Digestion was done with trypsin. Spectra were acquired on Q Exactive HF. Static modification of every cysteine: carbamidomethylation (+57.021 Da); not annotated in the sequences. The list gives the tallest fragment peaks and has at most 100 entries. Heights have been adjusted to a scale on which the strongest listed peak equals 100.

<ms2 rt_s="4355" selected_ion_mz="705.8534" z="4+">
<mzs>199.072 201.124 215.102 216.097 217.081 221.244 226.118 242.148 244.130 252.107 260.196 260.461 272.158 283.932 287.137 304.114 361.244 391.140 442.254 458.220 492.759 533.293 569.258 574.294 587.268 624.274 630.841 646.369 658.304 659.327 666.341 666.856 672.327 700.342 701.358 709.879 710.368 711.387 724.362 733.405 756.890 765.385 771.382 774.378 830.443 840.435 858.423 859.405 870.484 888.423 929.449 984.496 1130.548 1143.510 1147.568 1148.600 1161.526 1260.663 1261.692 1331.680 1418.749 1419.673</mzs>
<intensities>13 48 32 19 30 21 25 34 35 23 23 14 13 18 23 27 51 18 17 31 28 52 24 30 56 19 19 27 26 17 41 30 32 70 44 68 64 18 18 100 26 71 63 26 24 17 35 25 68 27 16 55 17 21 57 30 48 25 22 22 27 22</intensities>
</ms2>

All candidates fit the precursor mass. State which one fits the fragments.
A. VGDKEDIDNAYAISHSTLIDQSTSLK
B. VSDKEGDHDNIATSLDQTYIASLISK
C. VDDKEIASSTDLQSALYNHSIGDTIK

Answer: C

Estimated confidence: 99%
Annotation: 199.072 [TD-H2O internal]; 201.124 [SI internal]; 215.102 [b2]; 216.097 [QS internal]; 217.081 [TD internal]; 242.148 [LQ internal]; 244.130 [DK internal]; 252.107 [NH internal]; 260.196 [y2]; 272.158 [IAS internal]; 287.137 [QSA internal]; 304.114 [STD internal]; 361.244 [y3]; 458.220 [b4]; 492.759 [y9(2+)]; 533.293 [y5]; 569.258 [b5-H2O]; 574.294 [y10(2+)]; 587.268 [b5]; 630.841 [y11(2+)]; 646.369 [y6]; 666.341 [y12(2+)]; 700.342 [b6]; 701.358 [prec-H2O(4+)]; 709.879 [y13(2+)]; 733.405 [y7]; 765.385 [y14-NH3(2+)]; 771.382 [b7]; 830.443 [y15(2+)]; 858.423 [b8]; 870.484 [y8]; 984.496 [y9]; 1130.548 [y10-NH3]; 1143.510 [b11-H2O]; 1147.568 [y10]; 1161.526 [b11]; 1260.663 [y11]; 1331.680 [y12]; 1418.749 [y13]